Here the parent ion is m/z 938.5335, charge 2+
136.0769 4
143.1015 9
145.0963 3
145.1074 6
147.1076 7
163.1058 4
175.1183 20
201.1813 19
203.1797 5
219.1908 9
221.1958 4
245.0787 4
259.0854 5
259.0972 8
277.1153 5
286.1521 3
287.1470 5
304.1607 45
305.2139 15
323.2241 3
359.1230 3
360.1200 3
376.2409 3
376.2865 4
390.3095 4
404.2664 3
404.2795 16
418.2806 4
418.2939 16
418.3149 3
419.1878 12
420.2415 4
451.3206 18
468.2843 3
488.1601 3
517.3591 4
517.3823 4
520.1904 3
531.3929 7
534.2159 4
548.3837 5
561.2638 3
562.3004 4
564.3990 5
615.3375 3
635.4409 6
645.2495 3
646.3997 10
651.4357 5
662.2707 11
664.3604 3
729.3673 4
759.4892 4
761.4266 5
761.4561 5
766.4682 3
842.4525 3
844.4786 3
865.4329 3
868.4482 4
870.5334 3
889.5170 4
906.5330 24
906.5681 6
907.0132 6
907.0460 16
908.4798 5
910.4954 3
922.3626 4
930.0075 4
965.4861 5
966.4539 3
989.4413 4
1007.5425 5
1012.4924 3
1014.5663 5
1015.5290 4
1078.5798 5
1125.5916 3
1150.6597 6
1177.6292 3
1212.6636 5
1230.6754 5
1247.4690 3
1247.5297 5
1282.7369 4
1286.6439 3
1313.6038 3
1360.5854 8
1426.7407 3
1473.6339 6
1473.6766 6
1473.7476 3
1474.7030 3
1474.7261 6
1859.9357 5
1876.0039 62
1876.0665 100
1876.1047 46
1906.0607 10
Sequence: (+304.21)-LIDDM(+15.99)VAYALK(+304.21)
Estimated confidence: highly likely, 90%
Close rivals: none close
PTMs: an iTRAQ 8-plex tag on the N-terminus, oxidation on M5 and an iTRAQ 8-plex tag on K11; Molecular formula: C71[13C]14H142N18[15N]2O24S; Share of listed intensity explained: 27%; Cleavages seen: 9 of 10; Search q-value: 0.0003; Stretches of unproven order: I2-D3
Peak identities: precursor = 1876.0665, y_1 = 451.3206, b_1 = 418.2939, whole tag = 305.2139, b_3 = 646.3997, y_3 = 635.4409, b_4 = 761.4266, y_2 = 564.3990, b_7 = 1078.5798, b_6 = 1007.5425, b_5 = 908.4798, y_8 = 1230.6754, y_8-H2O = 1212.6636, a_1 = 390.3095, Y immonium = 136.0769, precursor-NH3++ = 930.0075, b_5-CH4SO = 844.4786

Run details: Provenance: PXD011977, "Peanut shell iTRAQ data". Taxonomy: Arachis hypogaea. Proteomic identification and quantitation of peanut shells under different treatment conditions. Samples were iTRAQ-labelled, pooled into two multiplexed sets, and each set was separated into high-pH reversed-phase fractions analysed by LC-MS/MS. Experimental condition: run type: fraction series; material: shell; extract: high-pH reversed-phase peptide fraction; itraq channels: mixed treatment conditions. The proteins were cleaved with trypsin. Mass spectrometer: TripleTOF 5600.